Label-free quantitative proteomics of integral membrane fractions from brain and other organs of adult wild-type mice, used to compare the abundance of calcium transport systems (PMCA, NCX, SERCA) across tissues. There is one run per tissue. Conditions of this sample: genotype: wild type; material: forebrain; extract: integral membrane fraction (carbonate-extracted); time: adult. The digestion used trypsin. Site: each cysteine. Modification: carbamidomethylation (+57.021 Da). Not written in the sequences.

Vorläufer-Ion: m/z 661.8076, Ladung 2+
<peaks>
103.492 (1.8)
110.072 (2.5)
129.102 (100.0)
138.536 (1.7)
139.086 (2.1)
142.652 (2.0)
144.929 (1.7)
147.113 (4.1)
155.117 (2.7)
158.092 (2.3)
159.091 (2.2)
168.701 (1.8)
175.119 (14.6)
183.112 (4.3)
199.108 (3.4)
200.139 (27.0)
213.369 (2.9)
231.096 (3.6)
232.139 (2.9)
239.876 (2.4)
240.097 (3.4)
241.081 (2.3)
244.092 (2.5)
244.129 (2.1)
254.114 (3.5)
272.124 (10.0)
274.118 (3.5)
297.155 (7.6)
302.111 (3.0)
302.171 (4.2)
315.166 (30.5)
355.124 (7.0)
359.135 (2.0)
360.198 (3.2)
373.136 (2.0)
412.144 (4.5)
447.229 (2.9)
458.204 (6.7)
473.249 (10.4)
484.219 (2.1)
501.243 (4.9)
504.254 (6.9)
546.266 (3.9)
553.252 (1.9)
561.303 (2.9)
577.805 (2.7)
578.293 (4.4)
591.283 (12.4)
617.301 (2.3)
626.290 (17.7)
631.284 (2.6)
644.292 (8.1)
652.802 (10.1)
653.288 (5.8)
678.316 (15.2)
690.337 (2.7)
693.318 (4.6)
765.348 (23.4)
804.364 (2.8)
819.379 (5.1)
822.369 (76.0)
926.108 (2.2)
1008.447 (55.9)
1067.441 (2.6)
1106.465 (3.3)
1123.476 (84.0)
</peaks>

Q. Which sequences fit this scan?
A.
  AKDWGSSSGSQGR	high

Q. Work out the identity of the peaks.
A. y1 175.12, y2 232.14, y3 360.20, y4 447.23, y5 504.25, y6 591.28, y7 678.32, y8 765.35, y9 822.37, y10 1008.45, y11 1123.48, y12^2 626.29, b2 200.14, b3 315.17, b4 501.24, y1-17 158.09, y9-18 804.36, b2-17 183.11, b3-18 297.16, b4-17 484.22, a4 473.25, prec-18^2 652.80, prec-17^2 653.29, int. KD 244.13, int. DW-28 274.12, int. DW 302.11, int. DWG 359.14, immonium W 159.09

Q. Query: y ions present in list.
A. y1, y2, y3, y4, y5, y6, y7, y8, y9, y10, y11 and y12.

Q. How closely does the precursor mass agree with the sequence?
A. Error -0.3 ppm vs. calculated m/z 661.8078.

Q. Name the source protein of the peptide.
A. Disks large homolog 4 (Dlg4, Q62108), residues 504 to 516.